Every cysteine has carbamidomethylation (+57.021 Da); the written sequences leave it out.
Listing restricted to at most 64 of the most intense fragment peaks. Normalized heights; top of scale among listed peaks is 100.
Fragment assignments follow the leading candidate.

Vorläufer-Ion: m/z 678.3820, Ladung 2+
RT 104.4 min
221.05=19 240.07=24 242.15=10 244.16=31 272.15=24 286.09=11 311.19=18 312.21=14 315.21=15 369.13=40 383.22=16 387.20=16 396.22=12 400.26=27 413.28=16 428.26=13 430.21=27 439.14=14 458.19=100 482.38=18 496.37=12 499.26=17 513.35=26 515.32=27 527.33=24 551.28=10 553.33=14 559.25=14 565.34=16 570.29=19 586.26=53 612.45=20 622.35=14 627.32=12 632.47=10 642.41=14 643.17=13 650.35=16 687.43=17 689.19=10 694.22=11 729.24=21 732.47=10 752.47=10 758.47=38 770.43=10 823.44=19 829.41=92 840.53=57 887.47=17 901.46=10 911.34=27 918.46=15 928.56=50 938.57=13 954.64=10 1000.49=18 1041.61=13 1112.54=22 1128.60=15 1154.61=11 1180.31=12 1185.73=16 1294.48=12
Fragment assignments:
- 244.16: y2
- 315.21: y3
- 515.32: y5
- 586.26: y6
- 687.43: y7
- 758.47: y8
- 829.41: y9
- 928.56: y10
- 1128.60: y12
- 1185.73: y13
- 527.33: b6
- 770.43: b9
- 1041.61: b12
- 1112.54: b13
- 752.47: b9-H2O
- 823.44: b10-H2O
- 400.26: a5
- 499.26: a6
- 570.29: a7
- 428.26: b5 or y4
Possible sequences:
1) AVGGE(+14.02)VAATASLAPK: 85%
2) something else: 15%
Modifications: methylation on E5; Calculated monoisotopic mass: 1354.7456 Da; Mass error: +2.8 ppm; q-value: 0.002; Precursor neutral mass: 1354.749 Da

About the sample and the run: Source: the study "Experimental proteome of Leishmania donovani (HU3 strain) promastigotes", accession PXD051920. Origin (species): Leishmania donovani. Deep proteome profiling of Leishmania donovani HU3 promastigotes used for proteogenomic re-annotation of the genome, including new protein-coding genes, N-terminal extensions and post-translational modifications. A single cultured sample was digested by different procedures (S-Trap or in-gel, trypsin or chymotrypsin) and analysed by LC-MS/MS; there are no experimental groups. Protein digestion was performed with trypsin. The instrument used was LTQ Orbitrap Velos. Fragment masses are of low resolution, good to about 0.5 m/z.